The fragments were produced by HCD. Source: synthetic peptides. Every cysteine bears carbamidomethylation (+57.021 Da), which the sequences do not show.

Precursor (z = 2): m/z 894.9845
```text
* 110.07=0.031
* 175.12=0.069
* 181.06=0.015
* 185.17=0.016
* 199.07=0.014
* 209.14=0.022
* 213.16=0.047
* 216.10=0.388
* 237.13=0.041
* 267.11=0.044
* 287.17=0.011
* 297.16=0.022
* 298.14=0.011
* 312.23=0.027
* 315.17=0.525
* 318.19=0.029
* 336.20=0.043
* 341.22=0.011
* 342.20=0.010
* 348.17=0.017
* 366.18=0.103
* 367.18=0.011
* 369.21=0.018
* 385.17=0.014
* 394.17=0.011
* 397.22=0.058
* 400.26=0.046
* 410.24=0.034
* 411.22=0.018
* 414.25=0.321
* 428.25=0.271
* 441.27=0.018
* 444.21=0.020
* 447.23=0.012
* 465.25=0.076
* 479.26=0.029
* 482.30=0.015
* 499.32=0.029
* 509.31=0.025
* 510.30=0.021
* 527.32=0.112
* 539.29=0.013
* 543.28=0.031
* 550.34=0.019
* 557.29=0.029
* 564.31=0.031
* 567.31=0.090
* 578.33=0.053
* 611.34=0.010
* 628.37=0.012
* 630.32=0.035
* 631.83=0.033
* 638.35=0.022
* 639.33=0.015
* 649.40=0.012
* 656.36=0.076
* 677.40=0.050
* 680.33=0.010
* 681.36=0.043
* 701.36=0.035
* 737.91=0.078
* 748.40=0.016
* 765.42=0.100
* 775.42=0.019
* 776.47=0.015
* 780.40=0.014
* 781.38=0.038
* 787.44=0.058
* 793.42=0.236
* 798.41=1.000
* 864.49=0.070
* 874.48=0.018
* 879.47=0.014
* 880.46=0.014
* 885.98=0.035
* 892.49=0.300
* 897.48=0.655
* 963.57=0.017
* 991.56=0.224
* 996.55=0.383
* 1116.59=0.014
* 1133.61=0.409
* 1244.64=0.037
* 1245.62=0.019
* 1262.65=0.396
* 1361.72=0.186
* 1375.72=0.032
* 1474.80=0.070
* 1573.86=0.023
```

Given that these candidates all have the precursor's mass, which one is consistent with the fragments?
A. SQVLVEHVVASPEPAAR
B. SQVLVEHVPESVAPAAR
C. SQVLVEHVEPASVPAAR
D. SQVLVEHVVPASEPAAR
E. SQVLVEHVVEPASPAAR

D, sequence SQVLVEHVVPASEPAAR.

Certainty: 99%
Peak assignments:
175.12 → y1+
414.25 → y4+
543.28 → y5+
630.32 → y6+
701.36 → y7+
798.41 → y8+
897.48 → y9+
996.55 → y10+
1133.61 → y11+
567.31 → y11++
1262.65 → y12+
631.83 → y12++
1361.72 → y13+
681.36 → y13++
1474.80 → y14+
737.91 → y14++
1573.86 → y15+
787.44 → y15++
216.10 → b2+
315.17 → b3+
428.25 → b4+
527.32 → b5+
656.36 → b6+
793.42 → b7+
892.49 → b8+
991.56 → b9+
1375.72 → b13+
397.22 → y4-NH3+
780.40 → y8-H2O+
781.38 → y8-NH3+
879.47 → y9-H2O+
880.46 → y9-NH3+
1116.59 → y11-NH3+
1244.64 → y12-H2O+
1245.62 → y12-NH3+
199.07 → b2-NH3+
297.16 → b3-H2O+
298.14 → b3-NH3+
410.24 → b4-H2O+
411.22 → b4-NH3+
509.31 → b5-H2O+
510.30 → b5-NH3+
638.35 → b6-H2O+
639.33 → b6-NH3+
775.42 → b7-H2O+
874.48 → b8-H2O+
287.17 → a3+
400.26 → a4+
499.32 → a5+
628.37 → a6+
765.42 → a7+
864.49 → a8+
963.57 → a9+
885.98 → precursor-H2O++
185.17 → int(VL-CO)
209.14 → int(HV-CO)
213.16 → int(VL)
237.13 → int(HV)
267.11 → int(EH)
312.23 → int(VLV)
336.20 → int(HVV)
341.22 → int(QVL)
342.20 → int(LVE)
348.17 → int(VEH-H2O)
366.18 → int(VEH)
385.17 → int(PASE)
441.27 → int(VLVE)
465.25 → int(VEHV)
479.26 → int(LVEH)
110.07 → immonium H